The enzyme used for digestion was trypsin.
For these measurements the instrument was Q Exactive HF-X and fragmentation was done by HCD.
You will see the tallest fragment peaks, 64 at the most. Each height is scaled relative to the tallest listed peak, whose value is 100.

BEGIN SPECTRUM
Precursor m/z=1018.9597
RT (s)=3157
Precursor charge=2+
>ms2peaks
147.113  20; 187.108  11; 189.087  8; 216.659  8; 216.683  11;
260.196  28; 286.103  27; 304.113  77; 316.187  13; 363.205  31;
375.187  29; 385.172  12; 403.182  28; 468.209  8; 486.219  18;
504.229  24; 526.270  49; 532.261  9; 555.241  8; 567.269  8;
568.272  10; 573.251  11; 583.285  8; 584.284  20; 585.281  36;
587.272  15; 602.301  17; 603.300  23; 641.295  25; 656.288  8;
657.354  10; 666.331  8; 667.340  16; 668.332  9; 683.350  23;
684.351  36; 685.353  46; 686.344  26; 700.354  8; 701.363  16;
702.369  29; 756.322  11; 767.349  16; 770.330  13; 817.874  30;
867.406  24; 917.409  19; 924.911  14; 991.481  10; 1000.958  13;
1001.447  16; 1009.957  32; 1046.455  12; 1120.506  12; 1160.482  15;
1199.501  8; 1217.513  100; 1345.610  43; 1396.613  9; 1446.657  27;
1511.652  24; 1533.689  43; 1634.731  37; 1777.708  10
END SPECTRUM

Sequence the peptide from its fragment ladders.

Precursor: m/z 1018.9597; charge: 2+; neutral mass: 2035.905 Da.

The y series goes from the C-terminus, and its starting value is water plus a proton (19.018):
y1 147.113: +128.095 = K
y2 260.196: +113.083 = L/I
y3 363.205: +103.009 = C
y4 526.270: +163.065 = Y
y5 641.295: +115.025 = D
y6 770.330: +129.035 = E
y7 917.409: +147.079 = F
y8 1046.455: +129.046 = E
y9 1160.482: +114.027 = N
y10 1217.513: +57.031 = G
y11 1345.610: +128.097 = K
y12 1446.657: +101.047 = T
y13 1533.689: +87.032 = S
y14 1634.731: +101.042 = T
Spacing between the final y ion and MH+: 402.18 = a gap (residues unknown)

b ions read from the N-terminal end; the starting point is a proton (1.007):
b2 189.087: +188.080 = a gap consistent with G + M, or S + T
b3 304.113: +115.026 = D
b4 403.182: +99.069 = V
b5 504.229: +101.047 = T
b(n) 991.481: +487.252 = a gap (residues unknown)
b(n) 1120.506: +129.025 = E
b(n) 1396.613: +276.107 = a gap consistent with E + F
b(n) 1511.652: +115.039 = D
b(n) 1777.708: +266.056 = a gap consistent with C + Y
Delta (MH+ - H2O - last b): 241.19 = a gap consistent with K + L/I

Reading, N- to C-terminus: [gap 188.080]DVTSTKGNEFEDYCLK (unresolved stretches are given as masses). L = Leu or Ile.

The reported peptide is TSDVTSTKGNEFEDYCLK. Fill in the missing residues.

Gap 188.080 -> TS (188.080)
Calculated mass 2035.904 Da; observed 2035.905 Da.

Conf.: 0.99
Ion assignments: 147.113 (y1), 260.196 (y2), 363.205 (y3), 526.270 (y4), 641.295 (y5), 770.330 (y6), 917.409 (y7), 1046.455 (y8), 1160.482 (y9), 1217.513 (y10), 1345.610 (y11), 1446.657 (y12), 1533.689 (y13), 767.349 (y13++), 1634.731 (y14), 817.874 (y14++), 867.406 (y15++), 924.911 (y16++), 189.087 (b2), 304.113 (b3), 403.182 (b4), 504.229 (b5), 991.481 (b10), 1120.506 (b11), 1396.613 (b13), 1511.652 (b14), 756.322 (b14++), 1777.708 (b16), 1199.501 (y10-H2O), 286.103 (b3-H2O), 385.172 (b4-H2O), 486.219 (b5-H2O), 573.251 (b6-H2O), 375.187 (a4), 1009.957 (precursor-H2O++)